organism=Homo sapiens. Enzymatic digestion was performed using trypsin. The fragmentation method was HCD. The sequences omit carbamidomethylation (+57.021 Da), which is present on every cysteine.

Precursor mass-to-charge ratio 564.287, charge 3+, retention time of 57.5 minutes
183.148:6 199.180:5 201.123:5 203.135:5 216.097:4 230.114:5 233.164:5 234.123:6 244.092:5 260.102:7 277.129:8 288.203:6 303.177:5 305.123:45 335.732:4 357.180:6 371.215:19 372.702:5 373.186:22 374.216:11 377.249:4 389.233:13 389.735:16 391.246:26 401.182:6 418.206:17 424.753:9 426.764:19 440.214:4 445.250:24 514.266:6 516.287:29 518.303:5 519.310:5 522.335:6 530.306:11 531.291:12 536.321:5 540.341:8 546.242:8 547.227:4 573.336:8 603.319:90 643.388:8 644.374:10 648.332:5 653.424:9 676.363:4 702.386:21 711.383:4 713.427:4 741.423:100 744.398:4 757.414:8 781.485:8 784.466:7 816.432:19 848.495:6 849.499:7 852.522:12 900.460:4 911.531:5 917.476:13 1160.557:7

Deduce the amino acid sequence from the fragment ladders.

The precursor is at m/z 564.287, its charge is 3+, and its neutral mass is 1689.839 Da.

The y series is read from the C-terminus and starts from water plus a proton (19.018):
y2 303.177: +284.159 = a gap that may be Q + R (this step gives no order)
y3 374.216: +71.039 = A
y4 445.250: +71.034 = A
y5 516.287: +71.037 = A
y6 603.319: +87.032 = S
y7 702.386: +99.067 = V
y8 816.432: +114.046 = N
y9 917.476: +101.044 = T
y11 1160.557: +243.081 = a gap that may be D + Q, or E + N, or G + W (this step gives no order)
MH+ exceeds the last y ion by 530.29, corresponding to a stretch that the mass alone does not identify

b series | from N-terminus | start H+ (1.007):
b? 305.123: +304.116 = a stretch that the mass alone does not identify
b? 418.206: +113.083 = L/I
b? 531.291: +113.085 = L/I

The steps fix [304.116 Da]LL[243.081 Da]TNVSAAA[284.159 Da], where a mass stands for residues that they leave open. Each L may be isoleucine.

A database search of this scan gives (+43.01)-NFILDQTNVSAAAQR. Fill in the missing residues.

(+43.01)-NF weighs 304.117, for the gap of 304.116.
DQ weighs 243.086, for the gap of 243.081.
QR weighs 284.160, for the gap of 284.159.
Calculated mass 1689.843 Da; observed 1689.839 Da.

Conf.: secure
Marked peaks: 216.097 = TN internal; 230.114 = QT internal; 244.092 = DQ internal; 277.129 = a2+; 303.177 = y2+; 305.123 = b2+; 374.216 = y3+; 401.182 = b3-NH3+; 418.206 = b3+; 445.250 = y4+; 514.266 = b4-NH3+; 516.287 = y5+; 531.291 = b4+; 603.319 = y6+; 702.386 = y7+; 816.432 = y8+; 917.476 = y9+; 1160.557 = y11+